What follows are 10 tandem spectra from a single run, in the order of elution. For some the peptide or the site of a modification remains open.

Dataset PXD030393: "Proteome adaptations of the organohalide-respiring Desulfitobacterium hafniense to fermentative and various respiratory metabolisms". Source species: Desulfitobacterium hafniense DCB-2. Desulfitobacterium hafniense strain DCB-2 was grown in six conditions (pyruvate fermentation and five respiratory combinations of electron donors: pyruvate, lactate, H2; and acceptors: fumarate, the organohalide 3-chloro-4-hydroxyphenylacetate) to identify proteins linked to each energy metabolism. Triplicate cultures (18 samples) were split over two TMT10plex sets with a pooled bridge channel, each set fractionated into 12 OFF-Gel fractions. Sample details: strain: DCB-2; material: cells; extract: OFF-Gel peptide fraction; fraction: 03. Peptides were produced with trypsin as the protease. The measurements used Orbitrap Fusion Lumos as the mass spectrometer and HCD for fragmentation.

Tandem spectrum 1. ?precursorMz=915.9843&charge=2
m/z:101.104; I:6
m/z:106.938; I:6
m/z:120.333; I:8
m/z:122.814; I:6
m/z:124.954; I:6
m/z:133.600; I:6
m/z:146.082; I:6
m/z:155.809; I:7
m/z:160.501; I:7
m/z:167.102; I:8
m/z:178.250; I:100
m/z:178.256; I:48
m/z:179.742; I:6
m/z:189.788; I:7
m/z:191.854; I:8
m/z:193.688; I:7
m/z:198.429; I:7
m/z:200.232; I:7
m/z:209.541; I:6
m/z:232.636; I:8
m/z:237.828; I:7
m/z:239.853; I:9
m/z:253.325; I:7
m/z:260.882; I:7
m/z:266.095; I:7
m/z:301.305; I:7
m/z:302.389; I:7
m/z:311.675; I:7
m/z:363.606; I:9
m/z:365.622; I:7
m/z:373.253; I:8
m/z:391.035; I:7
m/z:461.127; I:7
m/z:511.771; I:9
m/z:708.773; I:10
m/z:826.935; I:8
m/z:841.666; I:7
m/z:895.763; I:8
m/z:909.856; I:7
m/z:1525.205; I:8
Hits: none found

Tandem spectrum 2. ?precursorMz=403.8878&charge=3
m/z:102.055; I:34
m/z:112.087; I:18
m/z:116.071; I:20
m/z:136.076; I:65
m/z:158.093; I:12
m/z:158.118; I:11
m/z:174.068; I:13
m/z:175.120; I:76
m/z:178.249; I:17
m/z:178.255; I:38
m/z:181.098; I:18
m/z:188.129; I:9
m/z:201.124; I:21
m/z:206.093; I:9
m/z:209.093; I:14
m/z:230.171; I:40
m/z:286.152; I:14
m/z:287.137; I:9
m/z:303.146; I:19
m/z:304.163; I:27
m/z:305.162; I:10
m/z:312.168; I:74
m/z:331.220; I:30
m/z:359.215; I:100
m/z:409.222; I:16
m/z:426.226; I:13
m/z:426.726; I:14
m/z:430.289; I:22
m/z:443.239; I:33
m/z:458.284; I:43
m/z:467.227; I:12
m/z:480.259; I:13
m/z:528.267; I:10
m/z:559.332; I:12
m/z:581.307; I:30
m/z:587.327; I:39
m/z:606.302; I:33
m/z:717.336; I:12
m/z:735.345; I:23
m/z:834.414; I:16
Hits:
#1 [TMT6plex]-EVEYRER | fairly confident, 85%
PTMs: a TMT 6/10/11-plex tag on the N-terminus
Order taken from the database: Y4-R5
Peak identities: 102.055 imm E | 112.087 imm R-17 | 136.076 imm Y | 158.093 y1-17 | 175.120 y1 | 230.171 intact tag | 286.152 y2-18 | 287.137 y2-17 | 304.163 y2 | 312.168 y4^2 | 331.220 a1 | 359.215 b1 | 426.226 y6^2 | 426.726 y6^2 isotope | 430.289 a2 | 443.239 y3-17 | 458.284 b2 | 559.332 a3 | 587.327 b3 | 606.302 y4-17 | 735.345 y5-17 | 834.414 y6-17

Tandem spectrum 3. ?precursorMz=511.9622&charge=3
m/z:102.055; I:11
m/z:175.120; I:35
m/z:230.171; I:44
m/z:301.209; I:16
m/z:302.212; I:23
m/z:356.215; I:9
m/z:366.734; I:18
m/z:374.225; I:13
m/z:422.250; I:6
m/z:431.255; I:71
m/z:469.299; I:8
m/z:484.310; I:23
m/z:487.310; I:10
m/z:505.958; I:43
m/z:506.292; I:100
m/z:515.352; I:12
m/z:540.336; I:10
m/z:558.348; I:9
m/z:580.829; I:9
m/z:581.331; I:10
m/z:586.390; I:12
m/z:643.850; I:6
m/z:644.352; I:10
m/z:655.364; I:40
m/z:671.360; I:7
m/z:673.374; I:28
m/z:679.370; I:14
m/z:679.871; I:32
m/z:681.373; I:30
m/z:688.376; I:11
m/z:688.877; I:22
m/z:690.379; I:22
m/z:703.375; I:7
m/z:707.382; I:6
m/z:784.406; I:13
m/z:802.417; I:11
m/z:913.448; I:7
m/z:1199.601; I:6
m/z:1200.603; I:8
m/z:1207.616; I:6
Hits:
#1 [TMT6plex]-LGSAK[TMT6plex]DEAER | tentative, 40%
Peak identities: 102.055 imm E | 175.120 y1 | 230.171 intact tag | 469.299 b3-18 | 487.310 b3 | 505.958 precursor-18^3 | 506.292 precursor-17^3 | 540.336 b4-18 | 558.348 b4 | 673.374 internal-AK[TMT6plex]DE

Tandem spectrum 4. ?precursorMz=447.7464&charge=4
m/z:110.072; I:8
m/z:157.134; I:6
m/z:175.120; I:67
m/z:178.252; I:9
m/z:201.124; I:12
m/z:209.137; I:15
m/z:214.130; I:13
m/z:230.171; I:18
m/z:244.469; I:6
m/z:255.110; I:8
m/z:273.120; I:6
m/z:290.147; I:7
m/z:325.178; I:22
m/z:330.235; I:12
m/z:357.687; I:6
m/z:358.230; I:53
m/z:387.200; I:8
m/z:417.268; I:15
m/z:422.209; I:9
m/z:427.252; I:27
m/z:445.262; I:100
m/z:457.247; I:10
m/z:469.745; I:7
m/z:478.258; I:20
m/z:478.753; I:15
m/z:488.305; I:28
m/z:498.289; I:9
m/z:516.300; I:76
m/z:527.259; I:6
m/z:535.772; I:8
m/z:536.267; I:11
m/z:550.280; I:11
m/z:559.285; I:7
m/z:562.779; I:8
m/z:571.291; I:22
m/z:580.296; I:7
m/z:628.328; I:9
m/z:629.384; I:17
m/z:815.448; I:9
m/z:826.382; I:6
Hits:
#1 [TMT6plex]-QSALADIERERDR | fairly confident, 95%
PTMs: a TMT 6/10/11-plex tag on the N-terminus
Order taken from the database: A5-D6, I7-E8, R9-R11
Peak identities: 175.120 y1 | 230.171 intact tag | 244.469 y5^3 | 273.120 y2-17 | 290.147 y2 | 325.178 y7^3 | 330.235 a1 | 357.687 y5-17^2 | 358.230 b1 | 387.200 y9^3 | 417.268 a2 | 422.209 y6-17^2 | 427.252 b2-18 | 445.262 b2 | 478.258 y7-18^2 | 478.753 y7-17^2 | 488.305 a3 | 498.289 b3-18 | 516.300 b3 | 535.772 y8-18^2 | 536.267 y8-17^2 | 571.291 y9-18^2 | 580.296 y9^2 | 628.328 y10-17^2 | 629.384 b4 | 815.448 b6

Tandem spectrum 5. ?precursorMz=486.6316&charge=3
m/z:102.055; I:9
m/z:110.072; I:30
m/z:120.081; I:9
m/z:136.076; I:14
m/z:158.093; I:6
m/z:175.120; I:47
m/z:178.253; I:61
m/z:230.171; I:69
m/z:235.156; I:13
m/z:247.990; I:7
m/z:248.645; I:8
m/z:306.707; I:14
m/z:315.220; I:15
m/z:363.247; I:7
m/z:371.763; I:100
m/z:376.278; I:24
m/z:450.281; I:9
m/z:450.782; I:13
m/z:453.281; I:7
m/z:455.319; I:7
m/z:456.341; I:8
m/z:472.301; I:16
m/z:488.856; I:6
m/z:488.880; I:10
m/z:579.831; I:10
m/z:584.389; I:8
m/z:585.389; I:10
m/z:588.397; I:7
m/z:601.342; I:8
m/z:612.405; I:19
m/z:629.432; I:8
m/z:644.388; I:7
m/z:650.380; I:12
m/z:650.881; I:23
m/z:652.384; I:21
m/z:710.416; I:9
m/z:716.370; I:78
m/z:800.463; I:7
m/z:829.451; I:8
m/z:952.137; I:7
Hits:
#1 [TMT6plex]-LEEDIPK[TMT6plex]R | leaning, 80%
Peak identities: 102.055 imm E | 158.093 y1-17 | 175.120 y1 | 230.171 intact tag | 306.707 y3-17^2 | 315.220 y3^2 | 363.247 y4-17^2 | 371.763 y4^2 | 455.319 internal-PK[TMT6plex] | 472.301 b2 | 601.342 b3 | 612.405 y3-17 | 629.432 y3 | 716.370 b4 | 829.451 b5

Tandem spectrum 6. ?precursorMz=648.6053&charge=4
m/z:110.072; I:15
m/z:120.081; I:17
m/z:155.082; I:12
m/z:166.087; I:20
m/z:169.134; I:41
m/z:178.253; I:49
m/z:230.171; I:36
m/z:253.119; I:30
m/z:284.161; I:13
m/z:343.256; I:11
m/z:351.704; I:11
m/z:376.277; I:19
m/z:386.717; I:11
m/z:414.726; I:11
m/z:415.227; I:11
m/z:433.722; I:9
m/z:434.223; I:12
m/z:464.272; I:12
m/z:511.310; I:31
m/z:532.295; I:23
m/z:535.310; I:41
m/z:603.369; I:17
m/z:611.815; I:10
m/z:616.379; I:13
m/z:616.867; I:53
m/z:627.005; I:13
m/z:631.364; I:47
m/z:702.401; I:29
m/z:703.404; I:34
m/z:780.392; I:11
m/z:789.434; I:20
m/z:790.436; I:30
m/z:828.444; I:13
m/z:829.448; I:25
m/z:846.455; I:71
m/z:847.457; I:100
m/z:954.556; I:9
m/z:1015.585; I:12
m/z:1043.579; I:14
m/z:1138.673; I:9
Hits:
#1 [TMT6plex]-YK[TMT6plex]VGDPLIDSQHEELFSR | tentative, 50%
Peak identities: 110.072 imm H | 120.081 imm F | 230.171 intact tag | 511.310 b5^2 | 616.379 b7^2 | 780.392 y6 | 829.448 b11-17^2

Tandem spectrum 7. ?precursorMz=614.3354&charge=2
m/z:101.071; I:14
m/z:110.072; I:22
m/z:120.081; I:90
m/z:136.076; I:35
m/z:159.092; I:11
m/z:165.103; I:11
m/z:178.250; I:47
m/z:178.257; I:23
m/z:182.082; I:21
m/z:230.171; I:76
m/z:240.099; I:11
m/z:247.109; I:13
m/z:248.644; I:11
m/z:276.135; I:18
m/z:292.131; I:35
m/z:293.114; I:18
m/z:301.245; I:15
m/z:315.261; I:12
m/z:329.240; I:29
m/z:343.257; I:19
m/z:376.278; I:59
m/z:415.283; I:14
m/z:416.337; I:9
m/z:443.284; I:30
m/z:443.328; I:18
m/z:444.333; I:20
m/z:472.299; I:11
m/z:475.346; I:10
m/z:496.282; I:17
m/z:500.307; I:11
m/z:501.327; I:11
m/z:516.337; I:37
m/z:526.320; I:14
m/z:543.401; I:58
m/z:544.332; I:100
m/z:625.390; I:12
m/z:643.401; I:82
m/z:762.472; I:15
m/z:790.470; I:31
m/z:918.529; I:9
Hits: unassigned

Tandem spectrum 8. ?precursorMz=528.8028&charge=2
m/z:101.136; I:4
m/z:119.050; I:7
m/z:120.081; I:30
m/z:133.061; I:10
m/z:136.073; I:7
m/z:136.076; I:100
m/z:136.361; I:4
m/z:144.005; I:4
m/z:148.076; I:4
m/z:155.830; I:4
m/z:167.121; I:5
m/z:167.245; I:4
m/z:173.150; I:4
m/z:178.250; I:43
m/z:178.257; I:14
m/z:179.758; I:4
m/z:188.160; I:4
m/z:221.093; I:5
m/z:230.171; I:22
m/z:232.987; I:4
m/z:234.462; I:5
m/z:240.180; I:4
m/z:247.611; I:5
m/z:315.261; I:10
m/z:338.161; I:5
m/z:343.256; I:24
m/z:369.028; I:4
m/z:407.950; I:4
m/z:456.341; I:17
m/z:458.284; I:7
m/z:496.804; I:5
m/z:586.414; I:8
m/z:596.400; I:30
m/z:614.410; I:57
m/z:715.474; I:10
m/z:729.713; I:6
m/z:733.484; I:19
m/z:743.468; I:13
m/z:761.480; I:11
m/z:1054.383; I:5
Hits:
#1 [TMT6plex]-IIASFYGG | leaning, 70%
Peak identities: 120.081 imm F | 133.061 y2 | 136.076 imm Y | 221.093 internal-YG | 230.171 intact tag | 315.261 a1 | 343.256 b1 | 456.341 b2 | 586.414 a4 | 596.400 b4-18 | 614.410 b4 | 733.484 a5 | 743.468 b5-18 | 761.480 b5

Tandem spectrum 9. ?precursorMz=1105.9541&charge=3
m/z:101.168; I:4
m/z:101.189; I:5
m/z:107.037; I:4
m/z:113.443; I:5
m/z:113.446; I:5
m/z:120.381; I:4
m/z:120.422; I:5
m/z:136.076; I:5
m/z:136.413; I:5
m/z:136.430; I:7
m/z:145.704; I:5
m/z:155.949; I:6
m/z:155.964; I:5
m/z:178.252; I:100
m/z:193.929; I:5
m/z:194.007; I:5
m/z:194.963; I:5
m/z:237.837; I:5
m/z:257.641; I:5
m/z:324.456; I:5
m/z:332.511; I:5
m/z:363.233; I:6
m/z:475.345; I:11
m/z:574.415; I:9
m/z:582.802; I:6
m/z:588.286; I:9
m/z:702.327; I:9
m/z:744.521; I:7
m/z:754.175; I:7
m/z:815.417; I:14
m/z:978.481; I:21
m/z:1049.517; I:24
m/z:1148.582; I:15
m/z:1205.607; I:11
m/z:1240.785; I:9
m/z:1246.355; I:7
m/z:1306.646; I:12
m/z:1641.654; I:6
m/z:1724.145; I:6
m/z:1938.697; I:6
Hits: not identified

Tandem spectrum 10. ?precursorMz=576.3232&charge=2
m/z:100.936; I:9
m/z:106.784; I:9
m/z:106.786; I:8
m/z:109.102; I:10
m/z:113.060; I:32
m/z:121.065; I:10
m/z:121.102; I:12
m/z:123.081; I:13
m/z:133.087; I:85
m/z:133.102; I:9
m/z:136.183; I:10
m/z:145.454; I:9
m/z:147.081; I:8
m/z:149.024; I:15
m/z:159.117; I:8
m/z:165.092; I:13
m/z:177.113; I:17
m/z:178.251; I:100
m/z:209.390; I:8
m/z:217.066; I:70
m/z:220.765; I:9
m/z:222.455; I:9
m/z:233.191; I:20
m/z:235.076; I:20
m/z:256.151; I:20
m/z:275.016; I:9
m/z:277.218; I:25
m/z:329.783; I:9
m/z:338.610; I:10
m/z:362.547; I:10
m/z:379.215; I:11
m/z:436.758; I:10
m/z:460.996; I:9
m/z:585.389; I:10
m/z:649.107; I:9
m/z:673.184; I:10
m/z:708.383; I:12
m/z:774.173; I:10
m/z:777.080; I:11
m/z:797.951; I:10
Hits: no peptide assigned